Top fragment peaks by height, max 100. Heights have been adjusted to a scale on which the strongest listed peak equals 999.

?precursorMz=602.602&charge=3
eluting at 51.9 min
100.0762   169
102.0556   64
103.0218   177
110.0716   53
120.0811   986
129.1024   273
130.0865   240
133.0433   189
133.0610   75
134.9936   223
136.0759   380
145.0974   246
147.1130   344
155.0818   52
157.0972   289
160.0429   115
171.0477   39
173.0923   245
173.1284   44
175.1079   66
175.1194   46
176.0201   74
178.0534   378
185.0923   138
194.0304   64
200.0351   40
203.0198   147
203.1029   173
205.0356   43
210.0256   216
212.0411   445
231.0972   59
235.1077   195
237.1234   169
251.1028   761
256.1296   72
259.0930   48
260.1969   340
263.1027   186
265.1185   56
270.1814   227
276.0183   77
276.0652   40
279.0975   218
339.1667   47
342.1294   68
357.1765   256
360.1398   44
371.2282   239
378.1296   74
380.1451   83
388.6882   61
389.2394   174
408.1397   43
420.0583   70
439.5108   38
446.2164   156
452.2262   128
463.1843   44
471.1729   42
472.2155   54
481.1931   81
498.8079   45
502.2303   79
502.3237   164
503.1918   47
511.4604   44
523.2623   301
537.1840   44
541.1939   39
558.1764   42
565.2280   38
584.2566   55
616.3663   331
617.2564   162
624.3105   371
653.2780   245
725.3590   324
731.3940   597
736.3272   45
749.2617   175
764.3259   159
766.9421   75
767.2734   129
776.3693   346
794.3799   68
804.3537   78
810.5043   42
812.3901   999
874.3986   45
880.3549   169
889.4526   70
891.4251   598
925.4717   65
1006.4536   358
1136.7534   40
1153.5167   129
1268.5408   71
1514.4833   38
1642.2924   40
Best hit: ATTTYDFDC[Carbamidomethyl]DNLELK
Conf.: secure, 99%
Could also be: nothing close
Modified residues: carbamidomethylation on C9; Theoretical neutral mass: 1804.7825 Da; Measured neutral mass: 1804.784 Da; Order not fixed by the main ion series: A1-T2, T3-Y5
Identified fragments:
102.06 Imm-E
120.08 Imm-F
129.10 y1-H2O
130.09 y1-NH3
133.04 Imm-C(cam)
136.08 Imm-Y
145.10 a2
147.11 y1
155.08 b2-H2O
173.09 b2
256.13 b3-H2O
260.20 y2
357.18 b4-H2O
371.23 y3-H2O
378.13 int(DFD)
380.15 int(TYD)
389.24 y3
446.22 y7 2+
481.19 int(TTYD)
502.32 y4
503.19 int(C[Carbamidomethyl]DNL)
541.19 int(YDFD)
616.37 y5
653.28 b6
731.39 y6
874.40 y7-NH3
891.43 y7
1006.45 y8
1153.52 y9
1268.54 y10
Likely co-fragmented peptide: DYEETELISTTANYR, charge 3, m/z 602.28; its peaks: y1 175.12, b2 279.10, b3 408.14, y3 452.23, y4 523.26, b4 537.18, y5 624.31, y6 725.36, b6 767.27, y7 812.39, b7 880.35, y8 925.47

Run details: The sample was taken from Homo sapiens. Sample details: strain: U2OS; material: cells; method: Q Exactive HF; fraction: F1. The proteins underwent trypsin digestion. Dissociation method: HCD.